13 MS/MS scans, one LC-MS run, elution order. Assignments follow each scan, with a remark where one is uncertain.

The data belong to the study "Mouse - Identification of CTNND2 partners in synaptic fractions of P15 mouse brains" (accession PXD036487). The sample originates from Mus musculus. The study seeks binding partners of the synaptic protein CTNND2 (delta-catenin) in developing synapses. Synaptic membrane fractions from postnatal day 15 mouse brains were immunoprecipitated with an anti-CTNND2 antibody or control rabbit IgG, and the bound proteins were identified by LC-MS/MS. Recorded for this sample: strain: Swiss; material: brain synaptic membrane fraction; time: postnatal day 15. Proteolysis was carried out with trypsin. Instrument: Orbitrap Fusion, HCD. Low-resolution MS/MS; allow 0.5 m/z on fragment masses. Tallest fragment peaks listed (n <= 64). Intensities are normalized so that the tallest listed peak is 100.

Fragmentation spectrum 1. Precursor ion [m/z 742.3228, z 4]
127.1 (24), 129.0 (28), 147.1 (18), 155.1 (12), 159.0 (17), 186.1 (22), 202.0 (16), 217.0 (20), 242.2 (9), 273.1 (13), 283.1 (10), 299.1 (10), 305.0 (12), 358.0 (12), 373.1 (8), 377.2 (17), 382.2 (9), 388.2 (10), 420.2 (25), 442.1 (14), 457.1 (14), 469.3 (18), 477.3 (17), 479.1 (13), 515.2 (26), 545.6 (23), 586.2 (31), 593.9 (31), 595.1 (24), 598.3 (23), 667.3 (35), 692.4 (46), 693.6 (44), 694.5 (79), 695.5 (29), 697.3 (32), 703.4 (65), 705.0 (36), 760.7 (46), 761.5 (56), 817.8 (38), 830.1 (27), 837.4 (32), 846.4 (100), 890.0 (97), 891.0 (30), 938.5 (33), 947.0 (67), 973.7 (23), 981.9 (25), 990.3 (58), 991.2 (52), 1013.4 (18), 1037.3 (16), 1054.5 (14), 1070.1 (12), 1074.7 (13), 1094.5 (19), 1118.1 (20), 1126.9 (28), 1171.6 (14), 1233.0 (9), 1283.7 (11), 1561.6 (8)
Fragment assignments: 127.1 a2+, 129.0 y1-H2O+, 147.1 y1+, 155.1 b2+, 159.0 immonium W, 242.2 b3+, 299.1 b4+, 382.2 b5-H2O+, 420.2 y3+, 515.2 b6+, 545.6 y14+++, 593.9 y16+++, 598.3 b7-H2O+, 667.3 b15++, 697.3 b8-H2O+, 703.4 y19+++ or y12++, 817.8 y14++, 846.4 y15++, 890.0 y16++, 947.0 y17++, 990.3 y18++, 1054.5 y19++, 1126.9 y21++, 1171.6 b13-NH3+, 1561.6 b17+
First choice: GPSGTDTVSGQSNSGNN(deam)GNNGKDREDSWK
ID confidence: 0.70
Runners-up: GPSGTDTVSGQSNSGNNGNN(deam)GKDREDSWK (confidence 0.15); GPSGTDTVSGQSNSGN(deam)NGNNGKDREDSWK (confidence 0.05)
The peaks do not settle the modification site.
Source protein: Trinucleotide repeat-containing gene 6B protein (Tnrc6b, Q8BKI2)
Protein's organism: Mus musculus

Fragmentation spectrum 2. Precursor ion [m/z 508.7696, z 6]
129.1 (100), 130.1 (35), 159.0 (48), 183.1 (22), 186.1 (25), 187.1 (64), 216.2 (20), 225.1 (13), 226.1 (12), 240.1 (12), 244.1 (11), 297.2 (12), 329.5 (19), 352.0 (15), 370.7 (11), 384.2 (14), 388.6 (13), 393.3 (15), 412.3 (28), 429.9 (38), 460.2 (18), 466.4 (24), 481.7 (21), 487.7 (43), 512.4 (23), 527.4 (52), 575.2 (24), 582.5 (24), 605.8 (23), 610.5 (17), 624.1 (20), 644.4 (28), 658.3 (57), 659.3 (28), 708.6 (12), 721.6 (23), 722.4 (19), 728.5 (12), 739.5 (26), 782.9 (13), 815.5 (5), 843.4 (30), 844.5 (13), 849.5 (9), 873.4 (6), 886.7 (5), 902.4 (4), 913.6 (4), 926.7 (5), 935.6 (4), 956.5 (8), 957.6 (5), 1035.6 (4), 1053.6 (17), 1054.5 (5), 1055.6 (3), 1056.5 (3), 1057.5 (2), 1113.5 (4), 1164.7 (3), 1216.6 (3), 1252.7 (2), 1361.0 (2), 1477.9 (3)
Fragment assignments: 216.2 b2+, 527.4 y9++, 624.1 y17+++, 658.3 y5+, 659.3 y5+ iso1, 722.4 b6+, 739.5 y13++, 782.9 y14++, 843.4 y7+, 844.5 y7+ iso1, 926.7 y17-H2O++, 935.6 y17++, 956.5 y8+, 957.6 y8+ iso1, 1053.6 y9+, 1054.5 y9+ iso1, 1164.7 y10-NH3+, 1477.9 y13+
First choice: SQQQLHSPALSPAHSPAKQPLGKPEQER at M+1
ID confidence: 0.90
Modified residues: none
Explained intensity: 28%
Source protein: Protein bassoon (Bsn, O88737)
Protein's organism: Mus musculus

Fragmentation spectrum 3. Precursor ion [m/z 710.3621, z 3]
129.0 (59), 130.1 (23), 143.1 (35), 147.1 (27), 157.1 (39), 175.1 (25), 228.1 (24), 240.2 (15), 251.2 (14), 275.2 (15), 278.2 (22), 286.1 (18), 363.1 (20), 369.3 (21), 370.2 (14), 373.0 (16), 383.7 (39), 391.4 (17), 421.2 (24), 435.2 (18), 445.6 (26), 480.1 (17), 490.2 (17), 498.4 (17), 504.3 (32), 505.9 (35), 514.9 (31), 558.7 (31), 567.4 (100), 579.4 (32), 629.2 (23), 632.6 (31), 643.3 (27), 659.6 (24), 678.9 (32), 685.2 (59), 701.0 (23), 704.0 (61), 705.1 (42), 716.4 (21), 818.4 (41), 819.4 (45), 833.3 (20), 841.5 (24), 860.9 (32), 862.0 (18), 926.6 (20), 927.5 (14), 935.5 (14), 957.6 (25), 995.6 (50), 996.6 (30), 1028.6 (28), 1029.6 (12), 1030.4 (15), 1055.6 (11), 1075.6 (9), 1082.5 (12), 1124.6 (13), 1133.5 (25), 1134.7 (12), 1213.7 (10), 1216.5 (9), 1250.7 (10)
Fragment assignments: 129.0 b2+, 143.1 b3++, 157.1 y1-H2O+, 175.1 y1+, 421.2 y3+ or b5-H2O+, 498.4 y9++, 567.4 b11++, 704.0 precursor-H2O+++, 841.5 y7+, 995.6 y9+, 996.6 y9+ iso1, 1133.5 b11+
First choice: GARGPLSHNQDPGPPPEVFR at M+1
ID confidence: 0.80

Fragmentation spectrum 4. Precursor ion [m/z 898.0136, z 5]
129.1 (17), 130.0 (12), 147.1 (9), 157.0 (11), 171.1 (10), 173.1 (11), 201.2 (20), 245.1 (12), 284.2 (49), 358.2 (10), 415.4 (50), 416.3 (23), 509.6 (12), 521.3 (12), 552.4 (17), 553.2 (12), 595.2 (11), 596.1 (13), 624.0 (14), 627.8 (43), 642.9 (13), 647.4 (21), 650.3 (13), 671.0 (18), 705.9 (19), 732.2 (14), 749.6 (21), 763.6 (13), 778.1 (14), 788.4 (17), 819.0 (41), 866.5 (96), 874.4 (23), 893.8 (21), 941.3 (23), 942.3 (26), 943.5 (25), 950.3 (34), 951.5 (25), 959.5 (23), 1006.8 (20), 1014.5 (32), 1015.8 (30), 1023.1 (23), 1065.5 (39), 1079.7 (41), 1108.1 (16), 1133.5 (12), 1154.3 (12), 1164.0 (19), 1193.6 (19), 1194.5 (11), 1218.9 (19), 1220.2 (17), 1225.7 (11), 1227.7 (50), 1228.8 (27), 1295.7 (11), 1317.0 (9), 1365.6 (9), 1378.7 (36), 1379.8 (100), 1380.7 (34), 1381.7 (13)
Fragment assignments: 129.1 y1-H2O+, 147.1 y1+, 521.3 y5+, 650.3 y6+, 763.6 y7+, 819.0 b7+ or b14-H2O++, 893.8 precursor-H2O^5, 1023.1 b18++, 1065.5 y10+, 1079.7 b19++, 1193.6 b21++ or b10-H2O+, 1295.7 y12+, 1365.6 b24++
First choice: KSHSTYDHVRDQTVESSSLPMESQEEEATENSTLESLSSK at M+3
ID confidence: 0.90
Modified residues: none
Explained intensity: 18%
Source protein: Metabotropic glycine receptor (Gpr158, Q8C419)
Protein's organism: Mus musculus

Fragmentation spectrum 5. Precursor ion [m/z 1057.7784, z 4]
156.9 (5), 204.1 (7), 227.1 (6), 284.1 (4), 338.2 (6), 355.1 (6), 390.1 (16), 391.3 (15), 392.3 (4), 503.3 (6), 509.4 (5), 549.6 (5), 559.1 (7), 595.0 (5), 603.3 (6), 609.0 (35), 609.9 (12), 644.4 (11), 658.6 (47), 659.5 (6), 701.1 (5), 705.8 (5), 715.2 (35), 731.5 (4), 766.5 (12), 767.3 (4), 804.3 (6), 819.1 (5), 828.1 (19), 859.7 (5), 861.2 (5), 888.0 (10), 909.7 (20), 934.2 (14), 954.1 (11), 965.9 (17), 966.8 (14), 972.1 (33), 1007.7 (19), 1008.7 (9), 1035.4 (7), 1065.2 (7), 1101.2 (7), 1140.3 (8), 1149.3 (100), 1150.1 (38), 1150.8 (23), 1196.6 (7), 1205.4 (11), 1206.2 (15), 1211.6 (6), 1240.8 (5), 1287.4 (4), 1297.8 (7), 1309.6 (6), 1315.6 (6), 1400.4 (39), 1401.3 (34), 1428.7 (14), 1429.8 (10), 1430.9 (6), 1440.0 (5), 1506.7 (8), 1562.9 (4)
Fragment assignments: 338.2 b3+, 603.3 y5+, 609.0 b12++, 658.6 b13++, 715.2 b14++, 731.5 y6+, 766.5 y22+++, 804.3 y23+++, 828.1 b16++, 859.7 y7+, 888.0 y16++, 909.7 b17++, 934.2 y26+++, 972.1 y18++, 1007.7 y19++, 1065.2 y20++, 1140.3 y22-H2O++, 1149.3 y22++, 1196.6 y23-H2O++, 1400.4 y26++, 1428.7 b14+, 1429.8 b14+ iso1, 1562.9 y14+
First choice: SLHTASPSHGIQVLPEYLPADAPAPDQTDSSGQKKPDPFK at M+1
ID confidence: 0.85
Modified residues: none
Explained intensity: 55%
Source protein: Membrane-associated guanylate kinase, WW and PDZ domain-containing protein 1 (Magi1, Q6RHR9)
Protein's organism: Mus musculus

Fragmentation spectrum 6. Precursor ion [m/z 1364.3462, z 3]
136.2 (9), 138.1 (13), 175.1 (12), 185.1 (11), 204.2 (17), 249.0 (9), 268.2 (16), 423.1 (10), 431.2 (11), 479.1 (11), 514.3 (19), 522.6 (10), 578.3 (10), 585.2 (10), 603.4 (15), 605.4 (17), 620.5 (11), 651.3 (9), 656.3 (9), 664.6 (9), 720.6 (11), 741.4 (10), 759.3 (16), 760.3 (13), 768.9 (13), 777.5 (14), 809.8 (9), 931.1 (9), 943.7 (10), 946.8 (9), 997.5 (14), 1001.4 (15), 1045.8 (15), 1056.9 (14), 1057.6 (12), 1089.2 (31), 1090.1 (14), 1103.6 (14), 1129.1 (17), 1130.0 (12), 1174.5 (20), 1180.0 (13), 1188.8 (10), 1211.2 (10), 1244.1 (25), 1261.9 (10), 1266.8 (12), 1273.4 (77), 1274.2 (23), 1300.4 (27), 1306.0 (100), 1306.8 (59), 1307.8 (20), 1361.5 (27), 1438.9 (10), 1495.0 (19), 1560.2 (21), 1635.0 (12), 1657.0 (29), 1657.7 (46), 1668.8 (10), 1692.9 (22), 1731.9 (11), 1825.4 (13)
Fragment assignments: 136.2 immonium Y, 175.1 y1+ or b2+, 479.1 y8++, 522.6 y9++, 605.4 b6+, 620.5 y11++, 720.6 y13++ or y20-H2O+++, 759.3 b8-H2O+, 777.5 b8+, 1045.8 y19++, 1089.2 y20++, 1174.5 y22++, 1273.4 y24++, 1306.0 y37+++, 1495.0 y28++, 1657.0 y31++
First choice: SSPGLYTAPVQDSLQPTAVSPTYSSDISPVSPSRAWSPR at M+2
ID confidence: 0.90
Modified residues: none
Explained intensity: 36%
Source protein: Synaptopodin (Synpo, Q8CC35)
Protein's organism: Mus musculus

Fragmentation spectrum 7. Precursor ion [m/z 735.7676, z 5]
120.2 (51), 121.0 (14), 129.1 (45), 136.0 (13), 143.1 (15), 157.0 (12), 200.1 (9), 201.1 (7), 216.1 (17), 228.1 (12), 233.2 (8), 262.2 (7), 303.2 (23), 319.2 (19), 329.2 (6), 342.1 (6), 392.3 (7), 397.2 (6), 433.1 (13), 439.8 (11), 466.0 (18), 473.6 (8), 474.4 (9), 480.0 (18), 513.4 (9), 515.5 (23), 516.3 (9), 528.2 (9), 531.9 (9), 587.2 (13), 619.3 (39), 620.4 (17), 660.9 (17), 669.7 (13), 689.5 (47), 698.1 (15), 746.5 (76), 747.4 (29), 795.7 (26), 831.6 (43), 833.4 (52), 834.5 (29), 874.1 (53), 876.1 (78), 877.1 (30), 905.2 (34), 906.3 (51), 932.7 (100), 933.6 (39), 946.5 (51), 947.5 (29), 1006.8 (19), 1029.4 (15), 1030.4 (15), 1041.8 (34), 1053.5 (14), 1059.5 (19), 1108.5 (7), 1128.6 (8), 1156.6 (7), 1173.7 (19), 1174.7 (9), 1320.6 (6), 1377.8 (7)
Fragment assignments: 120.2 immonium F, 129.1 y1-H2O+, 136.0 immonium Y, 303.2 y2+, 329.2 b3+, 528.2 b9++, 587.2 y11++, 619.3 y6+, 620.4 y6+ iso1, 660.9 y12++, 689.5 y13++, 833.4 y8+, 834.5 y8+ iso1, 874.1 y26+++, 905.2 y17++, 946.5 y9+, 947.5 y9+ iso1, 1059.5 y10+, 1156.6 y11-NH3+, 1173.7 y11+, 1174.7 y11+ iso1, 1320.6 y12+, 1377.8 y13+
First choice: LSKPCCYIFPGGRGDSALFAVN(deam)GFNILVDGGSDRK
ID confidence: 0.35

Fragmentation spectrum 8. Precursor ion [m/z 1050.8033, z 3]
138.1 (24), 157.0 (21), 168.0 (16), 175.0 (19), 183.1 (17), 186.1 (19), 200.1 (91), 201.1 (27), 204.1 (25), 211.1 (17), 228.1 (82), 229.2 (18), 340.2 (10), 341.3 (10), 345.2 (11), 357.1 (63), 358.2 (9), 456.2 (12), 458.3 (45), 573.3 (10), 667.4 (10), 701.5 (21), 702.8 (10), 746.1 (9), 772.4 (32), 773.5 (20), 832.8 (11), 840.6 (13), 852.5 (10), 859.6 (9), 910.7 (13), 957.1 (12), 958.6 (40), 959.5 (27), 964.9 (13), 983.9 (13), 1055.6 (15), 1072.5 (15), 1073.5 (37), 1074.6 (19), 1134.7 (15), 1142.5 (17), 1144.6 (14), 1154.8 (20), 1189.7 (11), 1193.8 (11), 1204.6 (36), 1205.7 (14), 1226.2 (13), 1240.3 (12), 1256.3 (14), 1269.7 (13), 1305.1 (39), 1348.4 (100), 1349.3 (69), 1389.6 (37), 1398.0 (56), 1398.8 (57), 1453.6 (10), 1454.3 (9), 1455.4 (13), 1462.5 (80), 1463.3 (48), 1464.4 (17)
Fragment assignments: 157.0 y1-H2O+, 175.0 y1+, 200.1 a2+, 211.1 b2-NH3+, 228.1 b2+, 340.2 b3-NH3+, 345.2 y3+, 357.1 b3+, 358.2 b3+ iso1, 456.2 b4+, 458.3 y4+, 573.3 y5+, 701.5 y6+, 772.4 y7+, 773.5 y7+ iso1, 832.8 b17++, 852.5 y16++, 958.6 y8+, 959.5 y8+ iso1, 1055.6 y9+, 1072.5 b10-H2O+, 1204.6 b12+, 1205.7 b12+ iso1, 1348.4 y26++, 1398.0 y27++, 1462.5 y28++
First choice: NLEVSCDLESGGSRGCGVGQM(ox)D(-h2o)WAQDLGLR
ID confidence: 0.60
Runners-up: NLEVSCD(-h2o)LESGGSRGCGVGQM(ox)DWAQDLGLR (confidence 0.10); NLEVSCDLESGGS(-h2o)RGCGVGQM(ox)DWAQDLGLR (confidence 0.05); NLEVSCDLES(-h2o)GGSRGCGVGQM(ox)DWAQDLGLR (confidence 0.05)
The peaks do not settle the modification site.

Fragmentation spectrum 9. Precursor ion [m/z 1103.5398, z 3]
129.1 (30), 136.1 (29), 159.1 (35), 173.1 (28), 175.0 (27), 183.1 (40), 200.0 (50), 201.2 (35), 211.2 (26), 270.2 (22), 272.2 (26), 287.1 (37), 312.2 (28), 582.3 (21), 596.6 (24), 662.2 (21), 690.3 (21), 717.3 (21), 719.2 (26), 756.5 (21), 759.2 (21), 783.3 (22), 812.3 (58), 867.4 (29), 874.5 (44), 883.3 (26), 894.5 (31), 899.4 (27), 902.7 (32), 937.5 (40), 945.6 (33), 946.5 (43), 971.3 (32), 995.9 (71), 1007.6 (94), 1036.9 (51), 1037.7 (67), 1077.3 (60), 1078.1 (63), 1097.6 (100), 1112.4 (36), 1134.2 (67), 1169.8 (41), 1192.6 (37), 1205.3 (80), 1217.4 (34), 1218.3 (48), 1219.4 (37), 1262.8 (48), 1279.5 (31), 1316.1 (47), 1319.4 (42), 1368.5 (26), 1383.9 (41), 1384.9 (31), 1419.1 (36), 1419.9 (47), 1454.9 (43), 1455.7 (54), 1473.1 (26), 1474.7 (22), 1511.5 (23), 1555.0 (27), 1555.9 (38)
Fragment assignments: 175.0 y1+, 200.0 b2+, 270.2 b3-NH3+, 287.1 b3+, 717.3 y17+++, 756.5 a8+, 899.4 b9+, 946.5 y24+++, 1036.9 y27+++, 1097.6 precursor-H2O+++, 1192.6 y9+, 1205.3 y20++, 1262.8 y21++, 1316.1 b24++, 1319.4 y22++, 1383.9 y23++, 1419.1 y24++, 1454.9 y25++, 1511.5 y26++, 1555.0 y27++
First choice: AQSLAAEIDTASRDELMEALKEQEEINFR at M+1
ID confidence: 0.90
Modified residues: none
Explained intensity: 33%
Source protein: Rab11 family-interacting protein 4 (Rab11fip4, Q8BQP8)
Protein's organism: Mus musculus

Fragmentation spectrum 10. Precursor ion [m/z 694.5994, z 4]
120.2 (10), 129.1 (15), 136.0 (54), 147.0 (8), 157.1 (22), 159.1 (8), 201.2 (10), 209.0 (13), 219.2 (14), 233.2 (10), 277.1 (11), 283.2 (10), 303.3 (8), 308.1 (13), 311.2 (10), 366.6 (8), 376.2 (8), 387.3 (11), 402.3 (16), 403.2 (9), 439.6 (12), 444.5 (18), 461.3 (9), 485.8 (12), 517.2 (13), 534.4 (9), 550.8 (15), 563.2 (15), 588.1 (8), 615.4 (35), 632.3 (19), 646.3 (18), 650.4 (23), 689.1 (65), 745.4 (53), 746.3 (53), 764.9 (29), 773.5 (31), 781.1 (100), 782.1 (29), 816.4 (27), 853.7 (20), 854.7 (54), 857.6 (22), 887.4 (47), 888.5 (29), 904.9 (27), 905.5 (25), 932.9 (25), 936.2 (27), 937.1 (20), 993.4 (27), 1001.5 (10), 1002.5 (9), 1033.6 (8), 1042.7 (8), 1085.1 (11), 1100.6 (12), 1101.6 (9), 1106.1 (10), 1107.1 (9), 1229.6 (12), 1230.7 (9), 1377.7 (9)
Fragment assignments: 120.2 immonium F, 129.1 a2+ or y1-H2O+, 136.0 immonium Y, 147.0 y1+, 157.1 b2+, 303.3 y2+, 402.3 y3+, 615.4 y10++, 689.1 y11++, 745.4 y12++, 764.9 b14-H2O++, 773.5 y6+, 781.1 y13++, 854.7 y14++, 905.5 b9+, 936.2 y15++, 1001.5 y8+, 1033.6 y17-H2O++, 1042.7 y17++, 1100.6 y9+, 1101.6 y9+ iso1, 1229.6 y10+, 1230.7 y10+ iso1
First choice: VGMDSTTVNYFALFEVIN(deam)HSFVRK
ID confidence: 0.95
Modified residues: deamidation on N18
Explained intensity: 48%
Source protein: Sorting nexin-27 (Snx27, Q3UHD6)
Protein's organism: Mus musculus

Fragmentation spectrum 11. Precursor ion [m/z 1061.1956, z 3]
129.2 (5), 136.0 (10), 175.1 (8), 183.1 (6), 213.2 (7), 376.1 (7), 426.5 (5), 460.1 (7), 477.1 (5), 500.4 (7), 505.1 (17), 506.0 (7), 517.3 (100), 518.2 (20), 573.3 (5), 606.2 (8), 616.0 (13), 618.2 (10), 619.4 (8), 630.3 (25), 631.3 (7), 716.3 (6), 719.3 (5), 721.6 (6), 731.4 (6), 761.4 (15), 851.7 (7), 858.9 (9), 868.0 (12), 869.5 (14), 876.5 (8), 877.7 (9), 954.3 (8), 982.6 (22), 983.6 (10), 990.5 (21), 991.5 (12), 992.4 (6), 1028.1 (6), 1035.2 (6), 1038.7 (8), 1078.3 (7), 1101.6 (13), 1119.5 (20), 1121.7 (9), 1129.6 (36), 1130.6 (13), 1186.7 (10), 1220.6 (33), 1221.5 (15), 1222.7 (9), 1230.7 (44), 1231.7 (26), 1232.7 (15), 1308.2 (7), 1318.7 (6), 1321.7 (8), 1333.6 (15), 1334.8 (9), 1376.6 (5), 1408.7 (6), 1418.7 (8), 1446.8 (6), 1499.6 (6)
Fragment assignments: 136.0 immonium Y, 175.1 y1+, 517.3 y4+, 518.2 y4+ iso1, 616.0 b11++, 630.3 y5+, 631.3 y5+ iso1, 761.4 y6+, 858.9 b15-H2O++, 868.0 b15++, 869.5 b8+, 876.5 y7+, 982.6 b9+, 983.6 b9+ iso1, 990.5 y8+, 991.5 y8+ iso1, 1101.6 a10+ or y9-H2O+, 1119.5 y9+, 1129.6 b10+, 1130.6 b10+ iso1, 1220.6 y10+, 1221.5 y10+ iso1, 1230.7 b11+, 1231.7 b11+ iso1, 1333.6 y11+, 1446.8 y12+
First choice: AVIRDLNSLFTPDYELLTENDMLPNMR at M+1
ID confidence: 0.99
Modified residues: none
Explained intensity: 65%
Source protein: Tyrosine-protein kinase JAK2 (Jak2, Q62120)
Protein's organism: Mus musculus

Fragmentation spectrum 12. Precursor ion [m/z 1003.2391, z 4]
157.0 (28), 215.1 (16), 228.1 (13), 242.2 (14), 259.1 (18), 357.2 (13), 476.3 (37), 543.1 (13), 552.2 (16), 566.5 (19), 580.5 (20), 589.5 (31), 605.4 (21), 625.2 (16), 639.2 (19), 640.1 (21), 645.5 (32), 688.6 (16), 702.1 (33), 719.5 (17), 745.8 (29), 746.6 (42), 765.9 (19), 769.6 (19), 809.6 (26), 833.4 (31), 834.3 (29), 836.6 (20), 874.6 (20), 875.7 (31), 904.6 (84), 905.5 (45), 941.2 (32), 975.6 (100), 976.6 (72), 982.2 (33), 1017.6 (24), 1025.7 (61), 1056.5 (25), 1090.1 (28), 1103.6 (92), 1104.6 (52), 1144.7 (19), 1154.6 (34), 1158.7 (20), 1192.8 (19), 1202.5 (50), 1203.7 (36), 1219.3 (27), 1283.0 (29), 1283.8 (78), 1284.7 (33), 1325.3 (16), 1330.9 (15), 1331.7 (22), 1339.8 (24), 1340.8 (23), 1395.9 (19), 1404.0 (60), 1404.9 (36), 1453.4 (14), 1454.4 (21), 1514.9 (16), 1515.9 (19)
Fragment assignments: 157.0 y1-H2O+, 259.1 y2-NH3+, 476.3 y4+, 552.2 y10++, 566.5 b9++, 605.4 y5+, 645.5 b11++, 702.1 b12++, 765.9 b13++, 809.6 b14++, 833.4 y7+, 904.6 y8+, 905.5 y8+ iso1, 975.6 y9+, 976.6 y9+ iso1, 1025.7 b18++, 1103.6 y10+, 1104.6 y10+ iso1, 1202.5 y11+, 1203.7 y11+ iso1, 1283.0 b22++, 1330.9 b23-H2O++ or y12+, 1339.8 b23++, 1395.9 y25++, 1404.0 b24++, 1453.4 b25++
First choice: KERESQMELSALQSMMAVQEEELQVQAADLESLTR at M+2
ID confidence: 0.50
Runners-up: KERESQMELSALQ(deam)SMMAVQEEELQVQAADLESLTR at M+1 (confidence 0.30); KERESQMELSALQSMMAVQ(deam)EEELQVQAADLESLTR at M+1 (confidence 0.10)
Either deamidation, or the instrument picked a heavier isotope.
Source protein: Pde4dip protein (Pde4dip, B2RUJ9)
Protein's organism: Mus musculus

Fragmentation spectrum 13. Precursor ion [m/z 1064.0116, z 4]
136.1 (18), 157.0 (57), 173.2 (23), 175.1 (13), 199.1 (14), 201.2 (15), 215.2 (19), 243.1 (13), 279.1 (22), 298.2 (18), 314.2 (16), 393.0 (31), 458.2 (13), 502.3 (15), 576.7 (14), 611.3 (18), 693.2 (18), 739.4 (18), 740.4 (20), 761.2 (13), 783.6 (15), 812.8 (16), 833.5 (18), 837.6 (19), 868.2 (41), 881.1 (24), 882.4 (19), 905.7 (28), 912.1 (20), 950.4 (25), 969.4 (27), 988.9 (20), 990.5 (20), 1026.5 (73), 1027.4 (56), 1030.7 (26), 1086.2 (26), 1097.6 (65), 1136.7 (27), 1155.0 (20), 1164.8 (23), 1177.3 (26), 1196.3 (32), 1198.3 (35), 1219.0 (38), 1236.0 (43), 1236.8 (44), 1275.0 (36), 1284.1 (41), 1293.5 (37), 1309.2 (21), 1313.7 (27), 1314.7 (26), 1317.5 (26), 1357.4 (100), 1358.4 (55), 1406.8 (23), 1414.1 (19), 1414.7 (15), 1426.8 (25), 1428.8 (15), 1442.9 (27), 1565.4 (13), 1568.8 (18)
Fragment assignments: 136.1 immonium Y, 157.0 y1-H2O+, 175.1 y1+, 279.1 b2+, 393.0 y3+, 611.3 y5+, 739.4 y6+, 868.2 y7+, 950.4 b15++, 969.4 y8+, 1026.5 y9+, 1027.4 y9+ iso1, 1097.6 y10+, 1198.3 y11+, 1236.0 b21++, 1313.7 y12+, 1314.7 y12+ iso1, 1357.4 b23++, 1414.1 b24++, 1426.8 y13+, 1428.8 b11+
First choice: YDPTIEDFYRKEIEVDSSPSVLEILDTAGTEQFASMR at M+1
ID confidence: 0.90
Modified residues: none
Explained intensity: 43%